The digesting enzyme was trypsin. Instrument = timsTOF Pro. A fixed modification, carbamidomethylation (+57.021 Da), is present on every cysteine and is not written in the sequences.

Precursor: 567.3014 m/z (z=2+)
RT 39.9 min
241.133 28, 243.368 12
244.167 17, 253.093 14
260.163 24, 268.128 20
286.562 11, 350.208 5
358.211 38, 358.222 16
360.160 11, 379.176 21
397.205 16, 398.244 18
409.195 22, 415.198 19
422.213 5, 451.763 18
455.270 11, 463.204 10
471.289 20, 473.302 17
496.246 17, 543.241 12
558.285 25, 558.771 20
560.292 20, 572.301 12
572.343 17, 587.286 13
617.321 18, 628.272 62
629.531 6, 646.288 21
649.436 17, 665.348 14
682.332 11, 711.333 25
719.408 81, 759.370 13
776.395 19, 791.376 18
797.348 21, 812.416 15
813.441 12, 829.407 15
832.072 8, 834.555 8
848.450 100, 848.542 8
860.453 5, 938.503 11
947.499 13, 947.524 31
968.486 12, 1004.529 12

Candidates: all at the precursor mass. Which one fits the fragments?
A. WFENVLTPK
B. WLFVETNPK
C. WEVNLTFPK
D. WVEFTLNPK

Choice D (WVEFTLNPK).

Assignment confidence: secure
Assigned peaks:
244.167 → y2+
358.211 → y3+
471.289 → y4+
572.343 → y5+
719.408 → y6+
848.450 → y7+
947.524 → y8+
415.198 → b3+
776.395 → b6+